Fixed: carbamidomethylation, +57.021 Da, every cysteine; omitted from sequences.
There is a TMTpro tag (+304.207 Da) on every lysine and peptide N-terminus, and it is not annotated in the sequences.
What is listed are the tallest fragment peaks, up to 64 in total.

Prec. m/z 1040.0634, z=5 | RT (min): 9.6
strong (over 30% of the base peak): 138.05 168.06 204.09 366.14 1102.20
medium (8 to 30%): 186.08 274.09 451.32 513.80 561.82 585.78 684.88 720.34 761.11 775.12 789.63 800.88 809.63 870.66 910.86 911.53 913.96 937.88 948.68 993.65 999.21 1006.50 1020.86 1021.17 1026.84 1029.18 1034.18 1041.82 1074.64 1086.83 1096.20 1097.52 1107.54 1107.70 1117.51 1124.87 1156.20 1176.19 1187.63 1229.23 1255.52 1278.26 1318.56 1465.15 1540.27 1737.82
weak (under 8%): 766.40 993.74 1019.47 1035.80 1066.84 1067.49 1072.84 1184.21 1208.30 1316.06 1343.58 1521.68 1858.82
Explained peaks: nothing assigned
Interpretation: not identified

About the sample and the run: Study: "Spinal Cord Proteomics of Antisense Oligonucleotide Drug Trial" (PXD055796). The sample was taken from Homo sapiens. Sample conditions: run type: fraction series; material: spinal cord tissue; extract: high-pH reversed-phase peptide fraction; fraction: 60. Enzyme used for proteolysis: trypsin. Instrument: Orbitrap Astral, HCD.